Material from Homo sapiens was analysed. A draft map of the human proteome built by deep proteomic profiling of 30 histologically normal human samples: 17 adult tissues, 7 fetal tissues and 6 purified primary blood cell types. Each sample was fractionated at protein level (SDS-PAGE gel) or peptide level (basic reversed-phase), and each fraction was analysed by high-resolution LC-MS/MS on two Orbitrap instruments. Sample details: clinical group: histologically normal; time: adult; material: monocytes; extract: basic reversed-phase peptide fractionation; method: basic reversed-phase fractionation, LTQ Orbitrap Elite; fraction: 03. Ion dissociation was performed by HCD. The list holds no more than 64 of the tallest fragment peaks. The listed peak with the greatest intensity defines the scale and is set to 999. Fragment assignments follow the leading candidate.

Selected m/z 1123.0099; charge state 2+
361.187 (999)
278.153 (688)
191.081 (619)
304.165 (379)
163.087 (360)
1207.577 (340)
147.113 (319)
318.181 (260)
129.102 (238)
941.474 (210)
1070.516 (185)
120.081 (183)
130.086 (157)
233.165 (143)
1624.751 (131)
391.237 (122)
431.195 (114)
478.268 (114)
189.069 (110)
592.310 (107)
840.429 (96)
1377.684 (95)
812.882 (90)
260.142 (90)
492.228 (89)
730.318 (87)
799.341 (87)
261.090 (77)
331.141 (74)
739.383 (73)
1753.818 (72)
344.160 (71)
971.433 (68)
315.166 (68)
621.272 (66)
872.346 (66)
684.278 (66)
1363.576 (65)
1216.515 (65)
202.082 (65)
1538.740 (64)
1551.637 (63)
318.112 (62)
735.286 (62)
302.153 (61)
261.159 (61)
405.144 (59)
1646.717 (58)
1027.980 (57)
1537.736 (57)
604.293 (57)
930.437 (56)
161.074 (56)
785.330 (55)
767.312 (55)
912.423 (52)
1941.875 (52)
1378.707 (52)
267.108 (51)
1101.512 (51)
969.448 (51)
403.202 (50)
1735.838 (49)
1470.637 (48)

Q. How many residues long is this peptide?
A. Length: 19 residues.

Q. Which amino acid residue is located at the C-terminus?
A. K, that is, lysine.

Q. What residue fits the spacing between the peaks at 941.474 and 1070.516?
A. Difference 129.042, in line with glutamate (E) (residue mass 129.043).

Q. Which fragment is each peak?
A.
b3: 361.187
y2: 278.153
b1: 191.081
b2: 304.165
a1: 163.087
y10: 1207.577
y1: 147.113
y1-H2O: 129.102
y8: 941.474
y9: 1070.516
Imm-F: 120.081
y1-NH3: 130.086
y14: 1624.751
y3: 391.237
int LGME: 431.195
y4: 478.268
int GM: 189.069
y5: 592.310
y7: 840.429
y12: 1377.684
y14++: 812.882
y2-H2O: 260.142
b4: 492.228
int ME: 261.090
int C(cam)GI: 331.141
y6: 739.383
y17++: 971.433
int NSI: 315.166
b5: 621.272
int NS: 202.082
y13 iso1: 1538.740
int GME: 318.112
int LGM: 302.153
int GMES: 405.144
y18++: 1027.980
y13: 1537.736
y10++: 604.293
int GM-CO: 161.074
y17: 1941.875
int HE: 267.108

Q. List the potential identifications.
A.
  (carb)-FLGMESC(cam)GIHETTFNSIMK, 0.99

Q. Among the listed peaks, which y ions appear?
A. y1, y2, y3, y4, y5, y6, y7, y8, y9, y10, y12, y13, y14, y17 and y18.

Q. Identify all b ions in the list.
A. b1, b2, b3, b4 and b5.

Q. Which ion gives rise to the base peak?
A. m/z 361.187: b3, the first 3 residues (FLG), charge 1+.